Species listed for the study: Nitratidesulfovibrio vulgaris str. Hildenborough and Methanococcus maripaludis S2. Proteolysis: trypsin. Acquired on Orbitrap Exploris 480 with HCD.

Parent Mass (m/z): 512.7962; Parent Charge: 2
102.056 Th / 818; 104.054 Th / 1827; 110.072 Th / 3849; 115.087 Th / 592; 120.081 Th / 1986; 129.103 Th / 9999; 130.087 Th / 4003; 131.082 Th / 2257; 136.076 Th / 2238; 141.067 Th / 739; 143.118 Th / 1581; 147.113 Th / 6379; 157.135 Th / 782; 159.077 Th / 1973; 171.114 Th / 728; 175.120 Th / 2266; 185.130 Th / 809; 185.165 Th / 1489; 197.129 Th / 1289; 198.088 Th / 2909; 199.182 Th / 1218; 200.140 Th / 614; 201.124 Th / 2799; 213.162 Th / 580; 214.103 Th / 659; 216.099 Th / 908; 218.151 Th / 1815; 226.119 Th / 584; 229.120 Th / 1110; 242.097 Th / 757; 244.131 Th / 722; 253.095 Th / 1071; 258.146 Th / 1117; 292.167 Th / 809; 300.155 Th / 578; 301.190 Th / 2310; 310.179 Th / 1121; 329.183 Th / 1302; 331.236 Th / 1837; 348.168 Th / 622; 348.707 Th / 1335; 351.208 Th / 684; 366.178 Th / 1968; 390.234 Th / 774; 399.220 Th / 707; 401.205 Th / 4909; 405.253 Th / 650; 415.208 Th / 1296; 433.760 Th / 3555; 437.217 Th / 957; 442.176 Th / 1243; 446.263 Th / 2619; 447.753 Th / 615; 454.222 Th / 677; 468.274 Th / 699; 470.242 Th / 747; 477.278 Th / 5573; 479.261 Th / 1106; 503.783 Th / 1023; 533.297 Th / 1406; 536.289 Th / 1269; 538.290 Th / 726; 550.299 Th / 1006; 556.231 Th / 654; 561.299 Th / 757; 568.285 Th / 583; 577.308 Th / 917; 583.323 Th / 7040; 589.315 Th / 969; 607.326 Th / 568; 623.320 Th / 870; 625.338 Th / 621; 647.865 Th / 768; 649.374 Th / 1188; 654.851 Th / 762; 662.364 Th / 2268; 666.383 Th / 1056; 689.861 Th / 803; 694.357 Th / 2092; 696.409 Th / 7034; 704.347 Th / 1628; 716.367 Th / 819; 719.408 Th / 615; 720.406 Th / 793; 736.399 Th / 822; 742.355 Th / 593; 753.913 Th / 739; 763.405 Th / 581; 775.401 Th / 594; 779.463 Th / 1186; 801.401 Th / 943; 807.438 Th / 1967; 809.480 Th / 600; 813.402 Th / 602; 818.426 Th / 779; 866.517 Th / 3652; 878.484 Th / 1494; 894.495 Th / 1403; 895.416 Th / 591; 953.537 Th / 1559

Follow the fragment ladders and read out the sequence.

Charge 2+ and m/z 512.7962 put the neutral mass of the precursor at 1023.578 Da.

Take water plus a proton (19.018) as the start and read the y series from the C-terminus:
y1 147.113: +128.095 = K
y2 218.151: +71.038 = A
y3 331.236: +113.085 = L/I
y4 446.263: +115.027 = D
y5 583.323: +137.060 = H
y6 696.409: +113.086 = L/I
y8 866.517: +170.108 = a gap that may be A + V, or G + L/I (this step gives no order)
y9 953.537: +87.020 = S
MH+ exceeds the last y ion by 71.05, corresponding to A

b fragments, read from the N-terminus, starting with one proton (1.007):
b2 159.077: +158.070 = a gap that may be A + S, or G + T (this step gives no order)
b3 216.099: +57.022 = G
b4 329.183: +113.084 = L/I
b 694.357: +365.174 = an open gap
b 807.438: +113.081 = L/I
b 878.484: +71.046 = A
From the final b ion to the whole peptide (MH+ minus water): 128.09 = K

The peptide assignment is ASGLLHDIAK, for which the calculated mass is 1023.571 Da. Note that the steps do not separate L from I.

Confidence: almost certain, 99%
Fragment annotation:
y1-H2O 129.103
y5 583.323
y6 696.409
y1 147.113
y9 2+ 477.278
y1-NH3 130.087
Imm-H 110.072
y8 866.517
y8 2+ 433.760
b3-H2O 198.088
y2-NH3 201.124
y4 446.263
a4 301.190
a2 131.082
b7 694.357
b2 159.077
int LHD 366.178
b8 807.438
y3 331.236
y2 218.151
int GL-CO 143.118
y9 953.537
b9 878.484
y6 2+ 348.707
b4 329.183
int SGL 258.146
int DI 229.120
int LLHD 479.261
int HD 253.095
p-H2O 2+ 503.783
int HDIA 437.217
b3 216.099
int IA 185.130
y5 2+ 292.167
int IA-CO 157.135
b2-H2O 141.067
int GL 171.114
y9-H2O 2+ 468.274
y7 2+ 405.253
y2-H2O 200.140
int DIA 300.155